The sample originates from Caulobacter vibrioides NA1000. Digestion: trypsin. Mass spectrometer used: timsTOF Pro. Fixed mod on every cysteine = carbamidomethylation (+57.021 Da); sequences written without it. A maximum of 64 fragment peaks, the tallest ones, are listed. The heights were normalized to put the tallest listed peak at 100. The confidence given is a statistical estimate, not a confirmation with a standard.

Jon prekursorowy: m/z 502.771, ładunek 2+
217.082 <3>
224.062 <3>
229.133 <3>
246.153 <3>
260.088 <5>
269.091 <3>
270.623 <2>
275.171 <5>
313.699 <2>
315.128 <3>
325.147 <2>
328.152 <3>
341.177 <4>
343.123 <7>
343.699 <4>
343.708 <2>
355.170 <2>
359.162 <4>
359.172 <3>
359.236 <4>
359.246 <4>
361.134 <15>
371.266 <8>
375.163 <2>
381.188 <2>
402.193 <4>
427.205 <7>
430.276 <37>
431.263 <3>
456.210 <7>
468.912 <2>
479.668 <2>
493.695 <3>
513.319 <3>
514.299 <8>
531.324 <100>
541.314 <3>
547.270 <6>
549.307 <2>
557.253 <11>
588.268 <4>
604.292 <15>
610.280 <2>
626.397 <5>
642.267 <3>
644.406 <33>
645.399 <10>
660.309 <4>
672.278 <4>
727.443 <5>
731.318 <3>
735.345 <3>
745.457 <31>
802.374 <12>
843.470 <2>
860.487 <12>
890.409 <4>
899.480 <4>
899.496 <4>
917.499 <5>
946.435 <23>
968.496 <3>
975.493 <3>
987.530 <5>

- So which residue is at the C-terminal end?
  The residue is arginine (R).

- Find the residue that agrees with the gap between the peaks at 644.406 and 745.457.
  The gap comes to 101.051. The residue that fits is threonine (T), residue mass 101.048.

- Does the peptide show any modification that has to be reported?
  No.

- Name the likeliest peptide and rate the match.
  - SGDTLTAIAR - 99%

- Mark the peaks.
  DT internal at 217.082, y2-NH3 at 229.133, y2 at 246.153, b3 at 260.088, y6-H2O(2+) at 313.699, b4-H2O at 343.123, y3 at 359.236, b4 at 361.134, y4 at 430.276, b5-H2O at 456.210, y5-H2O at 513.319, y5-NH3 at 514.299, y5 at 531.324, b6-H2O at 557.253, y6-H2O at 626.397, y6 at 644.406, y7-H2O at 727.443, y7 at 745.457, y8-NH3 at 843.470, y8 at 860.487, y9-H2O at 899.496, y9 at 917.499

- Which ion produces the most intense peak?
  m/z 531.324 is due to y5, that is, the last 5 residues (TAIAR), charge 1+.